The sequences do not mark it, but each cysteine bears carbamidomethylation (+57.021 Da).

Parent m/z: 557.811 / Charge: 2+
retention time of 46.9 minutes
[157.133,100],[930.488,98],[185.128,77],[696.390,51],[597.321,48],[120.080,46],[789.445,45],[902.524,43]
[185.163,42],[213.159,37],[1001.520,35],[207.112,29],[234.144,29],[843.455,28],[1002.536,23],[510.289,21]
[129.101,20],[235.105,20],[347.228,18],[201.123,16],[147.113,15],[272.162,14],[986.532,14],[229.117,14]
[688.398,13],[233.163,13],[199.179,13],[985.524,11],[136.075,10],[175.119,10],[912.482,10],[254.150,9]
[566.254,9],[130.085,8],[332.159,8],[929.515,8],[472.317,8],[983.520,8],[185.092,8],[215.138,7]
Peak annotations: 147.113 -> y1, 234.144 -> y2, 347.228 -> y3, 510.289 -> y4, 597.321 -> y5, 696.390 -> y6, 843.455 -> y7, 930.488 -> y8, 1001.520 -> y9, 185.128 -> b2, 272.162 -> b3, 129.101 -> y1-H2O, 130.085 -> y1-NH3, 912.482 -> y8-H2O, 983.520 -> y9-H2O, 254.150 -> b3-H2O, 157.133 -> a2, 201.123 -> int LS, 207.112 -> int SF-CO, 235.105 -> int SF, 120.080 -> imm F, 136.075 -> imm Y
Putative peptide: LASFVSYLSK
P(correct): 0.99
Chemical formula: C53H83N11O15; Calculated mass: 1113.6070 Da; Backbone bonds with an ion: 9 of 9; Protein match: Tetratricopeptide repeat protein 5 OB fold domain-containing protein (CELE_Y37E3.1, Q9BKU9); Order not fixed by the main ion series: none

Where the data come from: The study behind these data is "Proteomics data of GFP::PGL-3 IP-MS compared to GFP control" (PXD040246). Derived from Caenorhabditis elegans. Sample details: material: embryos; treatment: heat stress (26 °C); extract: GFP-Trap immunoprecipitation. Peptides were generated by digestion with trypsin. Instrument: Orbitrap Exploris 480 (fragmentation by HCD).